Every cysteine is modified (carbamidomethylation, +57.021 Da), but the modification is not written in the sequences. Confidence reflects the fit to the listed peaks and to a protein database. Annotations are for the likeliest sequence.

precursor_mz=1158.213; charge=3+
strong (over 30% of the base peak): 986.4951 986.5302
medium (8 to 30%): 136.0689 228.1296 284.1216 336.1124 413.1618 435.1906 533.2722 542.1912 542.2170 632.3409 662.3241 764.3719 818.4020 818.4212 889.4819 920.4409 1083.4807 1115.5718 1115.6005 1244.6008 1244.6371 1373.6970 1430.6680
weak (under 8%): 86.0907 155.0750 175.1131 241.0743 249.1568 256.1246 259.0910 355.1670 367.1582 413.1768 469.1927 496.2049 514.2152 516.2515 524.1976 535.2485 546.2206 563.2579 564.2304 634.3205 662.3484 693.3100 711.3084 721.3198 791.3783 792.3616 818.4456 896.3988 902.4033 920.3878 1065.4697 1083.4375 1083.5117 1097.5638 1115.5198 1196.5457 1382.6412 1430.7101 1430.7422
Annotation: 533.2722 is y4; 632.3409 is y5; 818.4212 is y6; 986.4951 is y8; 1115.5718 is y9; 1244.6008 is y10; 1430.6680 is y12; 764.3719 is y13²⁺; 336.1124 is b3; 435.1906 is b4; 563.2579 is b5; 662.3241 is b6; 791.3783 is b7; 920.3878 is b8; 1083.4807 is b9; 1196.5457 is b10; 1382.6412 is b12; 516.2515 is y4-NH3; 1097.5638 is y9-H2O; 546.2206 is b5-NH3; 902.4033 is b8-H2O; 1065.4697 is b9-H2O; 634.3205 is a6; 542.2170 is internal PGEEE
Interpretation: DGYVQVEEYIADLYSAEPGEEEPAWVQTER
ID confidence: 90%
PTMs: none | Elemental formula: C154H222N36O56 | Bond coverage: 17 of 29 | Source protein: Reticulocalbin-3 (RCN3, Q96D15) | Taxon: Homo sapiens | Precursor neutral mass: 3471.617 Da

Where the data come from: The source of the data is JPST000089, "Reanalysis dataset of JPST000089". The sample originates from Homo sapiens. Conditions of this sample: strain: TIG-120; material: dermal fibroblast cells. Protease for the digest: trypsin. Tandem mass spectra were obtained on TripleTOF 5600.